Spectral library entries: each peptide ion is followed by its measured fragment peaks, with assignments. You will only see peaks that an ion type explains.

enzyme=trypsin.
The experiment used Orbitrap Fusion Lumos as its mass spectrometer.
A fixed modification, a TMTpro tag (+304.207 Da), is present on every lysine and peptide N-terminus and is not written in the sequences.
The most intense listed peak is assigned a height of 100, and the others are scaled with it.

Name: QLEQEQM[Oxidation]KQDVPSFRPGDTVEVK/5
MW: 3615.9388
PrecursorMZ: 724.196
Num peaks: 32
240.098 7 internal EQ-H2O
258.108 9 internal EQ
275.699 3 y2²⁺
305.215 13 whole tag
405.280 3 a1
433.273 34 b1
451.320 49 y1
488.263 3 internal PSFR
518.365 3 a2
546.357 38 b2
550.389 22 y2
561.372 3 internal KQ
580.348 5 internal M[Oxidation]K
661.425 3 y3-H2O
675.400 48 b3
679.431 16 y3
708.405 4 internal QM[Oxidation]K
769.928 5 y11²⁺
775.462 5 a4
803.459 24 b4
804.123 11 y16³⁺
818.455 100 y12²⁺
823.430 6 internal M[Oxidation]KQD
867.987 13 y13²⁺
879.546 10 y5
925.505 9 y14²⁺
932.502 16 b5
941.997 9 b10²⁺
989.538 8 y15²⁺
1023.194 7 b21³⁺
1060.559 6 b6
1148.656 4 y8
Estimated probability: 0.99

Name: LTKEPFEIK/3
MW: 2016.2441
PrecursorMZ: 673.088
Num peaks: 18
305.214 42 whole tag
390.304 29 a1
418.299 53 b1
451.320 100 y1
476.329 13 b3²⁺
519.348 27 b2
540.849 74 b4²⁺
564.403 39 y2
693.449 28 y3
727.432 65 b7²⁺
783.973 20 b8²⁺
800.484 31 y8²⁺
840.515 15 y4
919.558 44 y5-H2O
937.567 99 y5
1066.613 17 y6
1080.691 18 b4
1453.847 10 b7
Estimated probability: 0.99

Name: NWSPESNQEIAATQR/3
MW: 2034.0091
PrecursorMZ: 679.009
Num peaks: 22
227.102 20 internal PE
296.121 10 internal SPE-H2O
305.214 11 whole tag
314.133 10 internal SPE
404.224 15 y3
419.257 38 b1
475.260 26 y4
546.298 62 y5
577.341 12 a2
605.338 41 b2
659.384 55 y6
674.357 22 b3-H2O
692.369 100 b3
788.422 26 y7
899.451 12 y8-NH3
916.476 18 y8
918.462 22 b5
1013.496 8 y9-NH3
1030.515 9 y9
1100.537 9 y10-NH3
1117.543 14 y10
1119.535 10 b7
Estimated probability: 0.99

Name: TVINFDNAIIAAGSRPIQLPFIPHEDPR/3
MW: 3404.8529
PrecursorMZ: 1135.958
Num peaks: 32
175.118 5 y1
235.118 2 internal PH
254.160 2 y2-H2O
255.145 3 y2-NH3
272.171 100 y2
406.262 6 b1
477.335 1 a2
479.188 7 internal PHED
505.329 7 b2
618.414 6 b3
732.457 4 b4
733.329 1 y6-NH3
750.352 2 y6
879.526 1 b5
924.516 1 b15²⁺
994.552 4 b6
1093.610 1 b18²⁺
1107.558 2 y9
1130.280 2 precursor-NH3³⁺
1130.617 6 precursor-NH3³⁺ M+1
1150.149 2 b19²⁺
1179.633 3 b8
1206.664 2 y22²⁺
1272.217 1 b21²⁺
1292.720 2 b9
1328.757 5 b22²⁺
1329.258 9 b22²⁺ M+1
1394.719 1 y25²⁺
1405.798 2 b10
1558.841 2 y13
1567.850 10 b26²⁺
1568.350 33 b26²⁺ M+1
Estimated probability: 0.99

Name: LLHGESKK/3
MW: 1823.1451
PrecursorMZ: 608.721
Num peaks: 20
305.213 42 whole tag
390.302 30 a1
418.298 100 b1
442.315 6 y2²⁺
451.317 31 y1
485.829 22 y3²⁺
503.387 6 a2
531.382 71 b2
550.349 6 y4²⁺
578.862 58 y5²⁺
640.444 24 a3
647.390 78 y6²⁺
668.442 37 b3
687.421 12 b7²⁺
703.932 48 y7²⁺
725.463 11 b4
941.542 12 b6
970.655 10 y3
1156.711 33 y5
1293.776 14 y6
Estimated probability: 0.99